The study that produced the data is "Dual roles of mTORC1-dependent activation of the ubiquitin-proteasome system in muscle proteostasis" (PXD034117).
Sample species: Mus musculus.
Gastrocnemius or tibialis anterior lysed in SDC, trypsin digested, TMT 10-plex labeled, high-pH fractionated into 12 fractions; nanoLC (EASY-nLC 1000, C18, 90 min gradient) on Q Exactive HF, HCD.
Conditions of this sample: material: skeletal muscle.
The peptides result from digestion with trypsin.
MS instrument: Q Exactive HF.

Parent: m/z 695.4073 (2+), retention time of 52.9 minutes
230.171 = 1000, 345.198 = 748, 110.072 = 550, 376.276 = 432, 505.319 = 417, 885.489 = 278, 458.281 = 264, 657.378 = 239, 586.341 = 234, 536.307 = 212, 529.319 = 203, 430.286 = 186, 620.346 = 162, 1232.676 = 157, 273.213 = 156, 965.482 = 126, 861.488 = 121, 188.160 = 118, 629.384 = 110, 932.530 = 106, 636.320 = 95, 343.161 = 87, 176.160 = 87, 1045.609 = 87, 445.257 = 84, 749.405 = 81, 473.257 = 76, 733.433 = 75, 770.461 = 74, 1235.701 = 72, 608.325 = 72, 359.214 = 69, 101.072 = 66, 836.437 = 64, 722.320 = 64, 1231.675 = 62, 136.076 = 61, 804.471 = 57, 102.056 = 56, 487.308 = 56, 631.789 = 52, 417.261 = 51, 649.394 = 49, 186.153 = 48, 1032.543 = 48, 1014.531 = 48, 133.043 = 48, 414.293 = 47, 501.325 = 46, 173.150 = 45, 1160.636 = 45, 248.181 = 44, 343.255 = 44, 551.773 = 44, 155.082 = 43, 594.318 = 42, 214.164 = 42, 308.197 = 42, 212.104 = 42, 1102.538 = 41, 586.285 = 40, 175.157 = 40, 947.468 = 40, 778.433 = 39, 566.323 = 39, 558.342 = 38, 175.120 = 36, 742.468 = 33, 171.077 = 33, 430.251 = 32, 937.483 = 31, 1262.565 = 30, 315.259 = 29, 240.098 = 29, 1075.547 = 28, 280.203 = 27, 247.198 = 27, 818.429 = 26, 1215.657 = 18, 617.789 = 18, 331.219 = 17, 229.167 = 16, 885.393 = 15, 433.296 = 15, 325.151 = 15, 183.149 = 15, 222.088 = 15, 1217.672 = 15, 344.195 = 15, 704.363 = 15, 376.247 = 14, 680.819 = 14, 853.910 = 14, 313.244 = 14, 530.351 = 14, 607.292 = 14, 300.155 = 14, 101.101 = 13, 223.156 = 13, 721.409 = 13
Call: (tmt)-DLAGALDEK(tmt) (99%)
Calculated monoisotopic mass: 1388.7917 Da
Cleavages seen: 8 of 8
Assignments: 102.056: imm. E; 230.171: intact tag; 300.155: internal ALD; 345.198: b1; 376.276: y1; 430.286: a2; 458.281: b2; 487.308: y2-H2O; 501.325: a3; 505.319: y2; 529.319: b3; 558.342: a4; 586.341: b4; 620.346: y3; 629.384: a5; 657.378: b5; 733.433: y4; 742.468: a6; 770.461: b6; 804.471: y5; 861.488: y6; 885.489: b7; 932.530: y7; 1014.531: b8; 1045.609: y8